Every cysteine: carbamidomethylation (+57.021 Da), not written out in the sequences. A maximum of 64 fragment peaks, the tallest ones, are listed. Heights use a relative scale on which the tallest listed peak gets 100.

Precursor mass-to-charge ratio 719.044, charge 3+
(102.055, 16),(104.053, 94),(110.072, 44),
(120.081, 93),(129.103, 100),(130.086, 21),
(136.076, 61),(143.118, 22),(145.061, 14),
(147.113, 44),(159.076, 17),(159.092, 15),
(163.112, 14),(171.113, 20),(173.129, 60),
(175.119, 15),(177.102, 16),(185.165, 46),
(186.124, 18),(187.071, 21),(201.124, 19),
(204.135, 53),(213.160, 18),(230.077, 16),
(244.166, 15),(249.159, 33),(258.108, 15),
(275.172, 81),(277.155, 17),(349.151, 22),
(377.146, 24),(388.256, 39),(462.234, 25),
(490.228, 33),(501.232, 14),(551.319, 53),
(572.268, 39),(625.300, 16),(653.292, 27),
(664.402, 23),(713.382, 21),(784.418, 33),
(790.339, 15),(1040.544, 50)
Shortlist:
* IVKGEADAMSLDGGFIYIAGK: 99%
Modifications: none
Monoisotopic mass: 2154.1031 Da
Intensity explained: 75%
Cleavages seen: 10 of 20
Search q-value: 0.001
Taxon: Equus caballus
Measured neutral mass: 2154.110 Da
Residues the ladder does not order: I1-V2, K3-D7, M9-L11, D12-F15
Marked peaks: y1 = 147.113; y2 = 204.135; y3 = 275.172; y4 = 388.256; y5 = 551.319; y6 = 664.402; y10 = 1040.544; b2 = 213.160; b7 = 713.382; b8 = 784.418; y1-H2O = 129.103; y1-NH3 = 130.086; y2-H2O = 186.124; a2 = 185.165; internal-GE-CO = 159.076; internal-SL-CO = 173.129; internal-GE = 187.071; internal-SL = 201.124; internal-DGG = 230.077; internal-IY-CO = 249.159; internal-GEA = 258.108; internal-IY = 277.155; internal-DGGF = 377.146; immonium E = 102.055; immonium M = 104.053; immonium F = 120.081; immonium Y = 136.076

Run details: Source species: Equus caballus. Experimental condition: material: synovial fluid; extract: native (no depletion). Digestion: trypsin. The instrument in this experiment was Q Exactive.